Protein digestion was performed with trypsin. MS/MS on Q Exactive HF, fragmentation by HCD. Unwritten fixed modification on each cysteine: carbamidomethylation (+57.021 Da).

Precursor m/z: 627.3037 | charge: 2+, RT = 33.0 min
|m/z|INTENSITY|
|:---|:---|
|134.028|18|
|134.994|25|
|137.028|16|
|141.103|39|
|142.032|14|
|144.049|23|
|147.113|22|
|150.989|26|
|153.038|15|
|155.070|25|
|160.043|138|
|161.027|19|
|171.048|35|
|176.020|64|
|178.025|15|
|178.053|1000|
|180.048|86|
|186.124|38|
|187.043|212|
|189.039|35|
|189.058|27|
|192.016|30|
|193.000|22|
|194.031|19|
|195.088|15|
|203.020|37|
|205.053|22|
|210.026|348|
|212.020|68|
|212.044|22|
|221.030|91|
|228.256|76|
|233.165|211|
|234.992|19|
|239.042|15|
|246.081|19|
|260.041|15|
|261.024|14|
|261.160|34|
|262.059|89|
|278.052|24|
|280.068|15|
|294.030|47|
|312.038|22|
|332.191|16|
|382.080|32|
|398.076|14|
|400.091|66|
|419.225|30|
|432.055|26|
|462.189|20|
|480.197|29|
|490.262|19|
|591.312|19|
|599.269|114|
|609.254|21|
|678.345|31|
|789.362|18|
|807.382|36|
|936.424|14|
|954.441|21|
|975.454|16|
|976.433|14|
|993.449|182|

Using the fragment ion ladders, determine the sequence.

Precursor neutral mass is 1252.593 Da (m/z 627.3037, charge state 2+).

y ladder, starting at 19.018 for water plus a proton, read from the C-terminus:
y1 147.113: +128.095 = K
y3 332.191: +185.078 = possibly A + N, or G + Q (order not shown)
y4 419.225: +87.034 = S
y5 490.262: +71.037 = A
y6 591.312: +101.050 = T
y7 678.345: +87.033 = S
y8 807.382: +129.037 = E
y9 936.424: +129.042 = E
y10 993.449: +57.025 = G
Step from the final y ion to the whole peptide (MH+): 260.15 = possibly F + L/I (order not shown)

Sequence with mass gaps: {260.15}GEESTAS{185.078}K.

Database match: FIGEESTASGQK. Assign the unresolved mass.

- FI: calculated 260.152, observed 260.15
- GQ: calculated 185.080, observed 185.078
Calculated mass 1252.594 Da; observed 1252.593 Da.

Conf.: 0.99
Explained peaks:
m/z 147.113: y1
m/z 332.191: y3
m/z 419.225: y4
m/z 490.262: y5
m/z 591.312: y6
m/z 678.345: y7
m/z 807.382: y8
m/z 936.424: y9
m/z 993.449: y10
m/z 261.160: b2
m/z 976.433: y10-NH3
m/z 233.165: a2